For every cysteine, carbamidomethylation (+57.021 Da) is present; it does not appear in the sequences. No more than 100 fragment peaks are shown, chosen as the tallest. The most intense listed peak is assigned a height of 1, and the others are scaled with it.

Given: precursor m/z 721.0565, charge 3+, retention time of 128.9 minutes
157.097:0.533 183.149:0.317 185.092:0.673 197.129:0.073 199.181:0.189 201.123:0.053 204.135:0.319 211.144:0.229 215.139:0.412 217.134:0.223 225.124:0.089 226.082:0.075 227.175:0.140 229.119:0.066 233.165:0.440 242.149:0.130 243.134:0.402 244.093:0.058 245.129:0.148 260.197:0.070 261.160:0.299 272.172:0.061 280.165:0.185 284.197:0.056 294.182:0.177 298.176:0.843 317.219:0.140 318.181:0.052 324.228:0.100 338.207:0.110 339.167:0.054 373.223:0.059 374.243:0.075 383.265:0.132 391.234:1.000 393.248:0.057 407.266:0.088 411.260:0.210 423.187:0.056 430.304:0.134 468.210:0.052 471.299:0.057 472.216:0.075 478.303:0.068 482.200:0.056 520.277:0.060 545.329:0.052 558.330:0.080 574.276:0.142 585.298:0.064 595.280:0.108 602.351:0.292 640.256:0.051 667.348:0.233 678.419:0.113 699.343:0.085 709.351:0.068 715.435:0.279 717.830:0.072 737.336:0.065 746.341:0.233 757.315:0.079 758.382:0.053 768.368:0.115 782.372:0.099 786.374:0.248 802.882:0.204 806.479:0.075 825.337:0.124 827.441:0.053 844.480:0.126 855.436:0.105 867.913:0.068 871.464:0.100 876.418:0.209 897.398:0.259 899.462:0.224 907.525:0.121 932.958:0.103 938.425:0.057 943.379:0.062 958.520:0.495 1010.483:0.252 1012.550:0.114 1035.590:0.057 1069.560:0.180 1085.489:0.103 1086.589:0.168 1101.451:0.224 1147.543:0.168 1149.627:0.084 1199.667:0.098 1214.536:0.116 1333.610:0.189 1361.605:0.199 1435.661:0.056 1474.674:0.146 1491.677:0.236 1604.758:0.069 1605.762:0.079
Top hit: AREDLNSLLNQTQSLAFLK 90%
Mods: none | Chemical formula: C94H157N27O31 | Share of listed intensity explained: 13% | Bonds covered: 13 of 18 | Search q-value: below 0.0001 | From protein: Tripartite motif containing 25 (LOC127355426, A0A8C4F407) | Residues: 289-307 | Taxon: Dicentrarchus labrax | Measured neutral mass: 2160.148 Da | Order taken from the database: A1-D4, S14-L15, L18-K19
Peaks accounted for: 260.20 is y2 | 407.27 is y3 | 204.14 is y3^2 | 478.30 is y4 | 678.42 is y6 | 806.48 is y7 | 907.53 is y8 | 1035.59 is y9 | 1149.63 is y10 | 472.22 is b4 | 585.30 is b5 | 699.34 is b6 | 786.37 is b7 | 899.46 is b8 | 1012.55 is b9 | 768.37 is b7-H2O | 758.38 is a7 | 871.46 is a8
Probably mixed in: SPIIFIGTGEHIDDFEPFK [z=3] - 185.09 is b2 | 294.18 is y2 | 298.18 is b3 | 391.23 is y3 | 411.26 is b4 | 520.28 is y4 | 558.33 is b5 | 667.35 is y5 | 782.37 is y6 | 897.40 is y7 | 1010.48 is y8 | 1147.54 is y9 | 1333.61 is y11 | 1491.68 is y13 | 1604.76 is y14

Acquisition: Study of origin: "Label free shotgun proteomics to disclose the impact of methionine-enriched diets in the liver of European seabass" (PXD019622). Organism(s): Dicentrarchus labrax. Sample details: material: liver; time: 85 days of feeding. Digest: trypsin. Source instrument: Q Exactive.